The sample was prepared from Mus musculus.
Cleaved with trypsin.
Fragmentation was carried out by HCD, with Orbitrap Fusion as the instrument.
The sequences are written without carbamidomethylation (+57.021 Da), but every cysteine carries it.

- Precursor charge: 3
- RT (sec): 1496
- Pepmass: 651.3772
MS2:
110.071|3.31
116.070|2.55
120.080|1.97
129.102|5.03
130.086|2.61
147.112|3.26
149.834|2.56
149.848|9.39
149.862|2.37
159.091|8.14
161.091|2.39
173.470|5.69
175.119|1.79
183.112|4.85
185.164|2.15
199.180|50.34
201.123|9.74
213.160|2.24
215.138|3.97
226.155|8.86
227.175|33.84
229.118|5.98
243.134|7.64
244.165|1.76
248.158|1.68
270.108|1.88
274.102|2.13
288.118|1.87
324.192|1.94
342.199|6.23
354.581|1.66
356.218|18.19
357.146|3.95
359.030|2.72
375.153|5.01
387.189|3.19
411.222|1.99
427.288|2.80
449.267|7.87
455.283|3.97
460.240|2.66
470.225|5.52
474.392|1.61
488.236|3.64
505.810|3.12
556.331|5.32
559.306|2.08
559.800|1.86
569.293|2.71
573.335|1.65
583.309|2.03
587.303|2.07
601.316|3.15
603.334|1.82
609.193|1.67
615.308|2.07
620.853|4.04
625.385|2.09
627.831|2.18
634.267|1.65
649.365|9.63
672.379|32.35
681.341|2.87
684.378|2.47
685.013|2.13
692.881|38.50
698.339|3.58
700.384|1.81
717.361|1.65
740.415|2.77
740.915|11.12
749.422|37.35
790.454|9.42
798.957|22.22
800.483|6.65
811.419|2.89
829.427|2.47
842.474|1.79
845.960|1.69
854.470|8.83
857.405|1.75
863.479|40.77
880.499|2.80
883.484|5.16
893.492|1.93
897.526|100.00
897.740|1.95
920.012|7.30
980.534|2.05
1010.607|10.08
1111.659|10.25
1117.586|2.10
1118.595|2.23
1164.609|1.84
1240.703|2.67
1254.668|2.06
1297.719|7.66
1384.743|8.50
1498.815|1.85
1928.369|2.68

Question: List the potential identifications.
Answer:
* LLEVLSGETLPKPTK(+114.04)GR	98%

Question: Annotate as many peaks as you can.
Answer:
mz,ion
175.119,y1
183.112,internal LS-H2O
185.164,internal VL-CO
199.180,a2
201.123,internal LS
213.160,internal VL
215.138,internal TL
226.155,internal PK
227.175,b2
229.118,internal EV
243.134,internal LE
270.108,internal GET-H2O
274.102,internal SGE
288.118,internal GET
324.192,internal LEV-H2O
342.199,internal LEV
356.218,b3
375.153,internal SGET
387.189,internal LSGE
427.288,a4
449.267,y7++
455.283,b4
505.810,y8++
556.331,y9++
620.853,y10++
649.365,y11++
672.379,y5
692.881,y12++
740.415,y13-H2O++
740.915,y13-NH3++
749.422,y13++
798.957,y14++
854.470,y15-H2O++
863.479,y15++
880.499,y7-NH3
897.526,y7
920.012,y16++
1010.607,y8
1111.659,y9
1240.703,y10
1297.719,y11
1384.743,y12

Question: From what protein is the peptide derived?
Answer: Spectrin beta chain (Sptbn2, Q68FG2), residues 94 to 110.

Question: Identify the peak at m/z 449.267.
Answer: Identity of m/z 449.267: y7++ - the last 7 residues (PKPTKGR), charge 2+.

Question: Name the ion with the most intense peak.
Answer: The ion observed at m/z 897.526 is y7. It represents the last 7 residues (PKPTKGR), charge 1+.